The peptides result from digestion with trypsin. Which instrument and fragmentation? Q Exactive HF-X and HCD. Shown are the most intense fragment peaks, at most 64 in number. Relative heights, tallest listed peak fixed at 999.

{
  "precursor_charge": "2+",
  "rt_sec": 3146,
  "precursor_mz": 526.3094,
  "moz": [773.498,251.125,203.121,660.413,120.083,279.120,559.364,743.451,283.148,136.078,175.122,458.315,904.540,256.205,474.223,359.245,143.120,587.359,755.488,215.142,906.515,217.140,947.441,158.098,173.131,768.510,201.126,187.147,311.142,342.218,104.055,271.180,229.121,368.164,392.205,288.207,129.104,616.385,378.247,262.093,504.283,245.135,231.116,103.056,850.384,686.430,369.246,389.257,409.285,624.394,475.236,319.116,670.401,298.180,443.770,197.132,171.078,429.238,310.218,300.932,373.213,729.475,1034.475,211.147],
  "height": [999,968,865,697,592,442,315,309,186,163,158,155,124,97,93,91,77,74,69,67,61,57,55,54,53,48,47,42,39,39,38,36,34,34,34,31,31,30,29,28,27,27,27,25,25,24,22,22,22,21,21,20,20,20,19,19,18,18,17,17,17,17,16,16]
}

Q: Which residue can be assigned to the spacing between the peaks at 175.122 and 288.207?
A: Gap of 113.085 observed, consistent with residue mass 113.084 for leucine or isoleucine (L/I).

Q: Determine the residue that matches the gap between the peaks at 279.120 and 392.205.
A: The interval measures 113.085 and matches leucine or isoleucine (L/I), residue mass 113.084.

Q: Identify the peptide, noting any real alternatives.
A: FMLTTVAIR
ID confidence: 99%

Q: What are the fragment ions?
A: y1 175.122; y2 288.207; y3 359.245; y4 458.315; y5 559.364; y6 660.413; y7 773.498; y8 904.540; b2 279.120; b3 392.205; y2-NH3 271.180; y3-NH3 342.218; y7-H2O 755.488; y7-H2O 2+ 378.247; y8-H2O 2+ 443.770; a2 251.125; internal-TV-CO 173.131; internal-LT-CO 187.147; internal-LT-H2O 197.132; internal-TV 201.126; internal-LT 215.142; internal-ML-CO 217.140; internal-ML 245.135; internal-TTVA 373.213; immonium M 104.055; immonium F 120.083
Likely co-fragmented peptide: FYGVEGLIR/2 at m/z 527.30, with b2 311.142; b3 368.164; y5 587.359; y6 686.430; y7 743.451; y8 906.515